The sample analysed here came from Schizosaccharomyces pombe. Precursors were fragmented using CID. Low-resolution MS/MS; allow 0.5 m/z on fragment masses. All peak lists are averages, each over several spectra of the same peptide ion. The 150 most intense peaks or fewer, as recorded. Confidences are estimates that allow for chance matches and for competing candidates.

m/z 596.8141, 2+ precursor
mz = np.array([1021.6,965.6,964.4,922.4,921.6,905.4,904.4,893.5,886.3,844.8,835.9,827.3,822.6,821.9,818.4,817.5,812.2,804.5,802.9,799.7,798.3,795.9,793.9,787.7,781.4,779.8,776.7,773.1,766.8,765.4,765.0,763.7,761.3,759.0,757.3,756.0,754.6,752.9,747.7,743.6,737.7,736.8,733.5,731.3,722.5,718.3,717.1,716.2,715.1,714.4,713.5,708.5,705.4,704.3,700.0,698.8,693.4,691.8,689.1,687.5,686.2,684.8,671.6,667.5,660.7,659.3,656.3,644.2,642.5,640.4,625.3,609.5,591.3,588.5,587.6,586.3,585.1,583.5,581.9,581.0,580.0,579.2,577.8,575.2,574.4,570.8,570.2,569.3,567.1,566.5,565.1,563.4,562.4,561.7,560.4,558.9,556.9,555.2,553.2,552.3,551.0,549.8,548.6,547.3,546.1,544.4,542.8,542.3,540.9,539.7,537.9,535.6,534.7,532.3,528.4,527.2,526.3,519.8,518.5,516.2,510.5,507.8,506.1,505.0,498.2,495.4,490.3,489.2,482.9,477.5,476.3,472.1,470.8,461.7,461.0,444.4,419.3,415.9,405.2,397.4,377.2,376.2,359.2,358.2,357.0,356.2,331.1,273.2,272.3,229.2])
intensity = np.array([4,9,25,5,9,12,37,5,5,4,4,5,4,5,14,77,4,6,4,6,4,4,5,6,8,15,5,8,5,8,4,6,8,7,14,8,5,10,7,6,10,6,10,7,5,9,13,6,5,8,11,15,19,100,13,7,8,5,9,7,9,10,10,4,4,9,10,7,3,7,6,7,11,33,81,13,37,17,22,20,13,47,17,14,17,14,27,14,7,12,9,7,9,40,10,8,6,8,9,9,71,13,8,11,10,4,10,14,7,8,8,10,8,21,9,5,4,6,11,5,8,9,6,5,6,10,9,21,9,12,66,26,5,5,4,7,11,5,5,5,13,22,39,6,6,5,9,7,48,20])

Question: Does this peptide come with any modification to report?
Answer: No modification to report.

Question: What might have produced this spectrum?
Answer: LDFLIDVSDR (prob. 99%)

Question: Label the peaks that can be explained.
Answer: 229.2: b2, 358.2: b3-H2O, 376.2: b3, 476.3: y4, 482.9: y8 2+, 489.2: b4, 490.3: b4 13C, 587.6: p-H2O 2+, 591.3: y5, 704.3: y6, 705.4: y6 13C, 817.5: y7, 818.4: y7 13C, 964.4: y8, 965.6: y8 13C

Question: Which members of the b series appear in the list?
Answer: b2, b3 and b4.